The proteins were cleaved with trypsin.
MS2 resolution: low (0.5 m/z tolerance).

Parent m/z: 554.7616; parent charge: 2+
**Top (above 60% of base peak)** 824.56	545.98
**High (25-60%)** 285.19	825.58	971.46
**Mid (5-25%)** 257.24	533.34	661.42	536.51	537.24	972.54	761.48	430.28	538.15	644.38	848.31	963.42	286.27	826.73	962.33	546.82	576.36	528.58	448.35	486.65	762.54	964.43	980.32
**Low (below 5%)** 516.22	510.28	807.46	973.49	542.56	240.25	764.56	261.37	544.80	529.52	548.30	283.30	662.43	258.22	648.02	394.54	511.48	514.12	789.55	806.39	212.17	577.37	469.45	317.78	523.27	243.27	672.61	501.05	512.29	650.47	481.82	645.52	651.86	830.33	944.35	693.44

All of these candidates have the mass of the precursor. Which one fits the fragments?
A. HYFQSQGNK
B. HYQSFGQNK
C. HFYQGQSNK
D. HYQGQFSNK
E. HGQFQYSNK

HFYQGQSNK, labeled C.

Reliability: almost certain, 99%
Fragment ions:
m/z 243.27: y2-H2O
m/z 257.24: a2
m/z 261.37: y2
m/z 285.19: b2
m/z 430.28: b3-H2O
m/z 448.35: b3
m/z 516.22: y5-NH3
m/z 533.34: y5
m/z 545.98: p-H2O^2
m/z 576.36: b4
m/z 577.37: b4+i
m/z 644.38: y6-NH3
m/z 645.52: y6-NH3+i
m/z 661.42: y6
m/z 662.43: y6+i
m/z 761.48: b6
m/z 762.54: b6+i
m/z 806.39: y7-H2O
m/z 807.46: y7-NH3
m/z 824.56: y7
m/z 825.58: y7+i
m/z 848.31: b7
m/z 962.33: b8
m/z 971.46: y8
m/z 972.54: y8+i